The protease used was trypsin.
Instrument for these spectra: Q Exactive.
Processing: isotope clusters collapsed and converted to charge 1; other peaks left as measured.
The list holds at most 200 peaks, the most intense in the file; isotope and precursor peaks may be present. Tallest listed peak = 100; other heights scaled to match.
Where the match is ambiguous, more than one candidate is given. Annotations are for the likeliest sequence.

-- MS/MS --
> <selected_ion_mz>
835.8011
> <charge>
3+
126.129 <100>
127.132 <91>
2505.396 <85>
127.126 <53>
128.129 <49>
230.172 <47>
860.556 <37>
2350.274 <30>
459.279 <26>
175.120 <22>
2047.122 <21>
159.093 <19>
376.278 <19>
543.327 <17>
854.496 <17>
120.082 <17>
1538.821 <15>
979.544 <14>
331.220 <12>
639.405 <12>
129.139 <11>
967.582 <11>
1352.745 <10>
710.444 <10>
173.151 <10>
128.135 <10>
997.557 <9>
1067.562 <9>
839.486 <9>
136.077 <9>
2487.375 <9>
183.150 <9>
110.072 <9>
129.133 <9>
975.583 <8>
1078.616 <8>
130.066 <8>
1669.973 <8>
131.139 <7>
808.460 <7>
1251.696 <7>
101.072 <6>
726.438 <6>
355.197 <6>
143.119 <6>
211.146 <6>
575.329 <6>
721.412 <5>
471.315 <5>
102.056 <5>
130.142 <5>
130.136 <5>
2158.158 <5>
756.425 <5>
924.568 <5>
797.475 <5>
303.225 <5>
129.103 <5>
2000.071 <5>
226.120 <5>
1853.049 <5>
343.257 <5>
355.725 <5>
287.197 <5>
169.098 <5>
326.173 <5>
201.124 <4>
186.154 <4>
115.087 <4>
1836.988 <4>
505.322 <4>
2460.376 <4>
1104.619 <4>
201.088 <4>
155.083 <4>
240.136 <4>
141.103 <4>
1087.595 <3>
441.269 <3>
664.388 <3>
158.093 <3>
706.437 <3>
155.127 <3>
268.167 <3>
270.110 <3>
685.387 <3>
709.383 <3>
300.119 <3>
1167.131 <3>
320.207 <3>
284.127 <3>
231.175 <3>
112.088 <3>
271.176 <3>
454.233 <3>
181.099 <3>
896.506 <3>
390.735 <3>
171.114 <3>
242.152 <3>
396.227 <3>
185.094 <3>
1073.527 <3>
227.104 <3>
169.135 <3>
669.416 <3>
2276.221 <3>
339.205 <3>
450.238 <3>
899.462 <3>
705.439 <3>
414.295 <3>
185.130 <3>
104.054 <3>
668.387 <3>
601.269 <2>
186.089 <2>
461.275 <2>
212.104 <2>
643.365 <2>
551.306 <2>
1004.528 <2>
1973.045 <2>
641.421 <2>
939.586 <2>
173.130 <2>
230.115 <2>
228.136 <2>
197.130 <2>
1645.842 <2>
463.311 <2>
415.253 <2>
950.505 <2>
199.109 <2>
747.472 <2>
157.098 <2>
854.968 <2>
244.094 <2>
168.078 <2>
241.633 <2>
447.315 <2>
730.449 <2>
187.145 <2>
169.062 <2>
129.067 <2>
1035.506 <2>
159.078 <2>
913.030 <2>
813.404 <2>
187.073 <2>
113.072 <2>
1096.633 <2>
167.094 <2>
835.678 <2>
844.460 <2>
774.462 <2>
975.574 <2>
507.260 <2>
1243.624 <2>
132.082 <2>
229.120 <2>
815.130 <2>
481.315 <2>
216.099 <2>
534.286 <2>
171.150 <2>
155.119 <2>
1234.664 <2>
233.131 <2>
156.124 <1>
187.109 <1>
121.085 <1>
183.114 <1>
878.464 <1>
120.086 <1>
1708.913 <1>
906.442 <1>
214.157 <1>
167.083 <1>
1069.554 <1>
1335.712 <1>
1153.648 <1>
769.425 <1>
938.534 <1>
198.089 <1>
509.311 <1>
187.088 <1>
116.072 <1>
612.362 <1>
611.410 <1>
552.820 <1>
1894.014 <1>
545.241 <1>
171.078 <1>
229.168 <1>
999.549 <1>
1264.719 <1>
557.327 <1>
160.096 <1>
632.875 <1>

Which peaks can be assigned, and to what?
- y1+ +R, 175.120
- y4+ +SQK(tmt), 747.472
- y5+ +L, 860.556
- y6+ +D, 975.583
- y7+ +E, 1104.619
- y7++, 552.820
- y8+ +F, 1251.696
- y9+ +T, 1352.745
- y10+ +W, 1538.821
- y12++ +GI, 854.968
- y14+ +GA, 1836.988
- y16+ +PL, 2047.122
- b1+ +(tmt)-T, 331.220
- b2+ +Q, 459.279
- b4+ +PL, 669.416
- b5+ +G, 726.438
- b6+ +A, 797.475
- b7+ +G, 854.496
- b8+ +I, 967.582
- b13+, 1645.842
- y1-NH3+, 158.093
- y4-NH3+, 730.449
- y7-NH3+, 1087.595
- y8-NH3+, 1234.664
- y9-NH3+, 1335.712
- y17-NH3+, 2158.158
- b2-H2O+, 441.269
- a1+, 303.225
- a4+, 641.421
- a8+, 939.586
- precursor+, 2505.396
- int. GAG, 186.089
- int. LGA, 242.152
- int. PLG, 268.167
- int. QPL, 339.205
- int. QPLG, 396.227
- int. PLGAGI, 509.311
- immonium Q, 101.072
- immonium E, 102.056
- immonium R-NH3, 112.088
- immonium F, 120.082
- immonium W, 159.093
- tag ion, 230.172
- reporter ion, 126.129
- reporter ion, 127.126
- reporter ion, 127.132
- reporter ion, 128.129
- reporter ion, 128.135
- reporter ion, 129.133
- reporter ion, 129.139
- reporter ion, 130.136
- reporter ion, 130.142
- reporter ion, 131.139
- immonium F isotope, 121.085
- immonium W isotope, 160.096
- tag ion isotope, 231.175

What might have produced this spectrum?
(tmt)-TQPLGAGIWTFEDLSQK(tmt)R
ID confidence: 0.99

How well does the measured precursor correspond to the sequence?
The calculated m/z equals 835.8004; accordingly, the error equals +0.9 ppm.

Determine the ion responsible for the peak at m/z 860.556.
The peak at m/z 860.556 belongs to y5+, i.e. the last 5 residues (LSQKR), charge 1+.

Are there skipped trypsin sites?
Yes: after K17 (1 in all).

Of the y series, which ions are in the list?
y1, y4, y5, y6, y7, y8, y9, y10, y12, y14 and y16.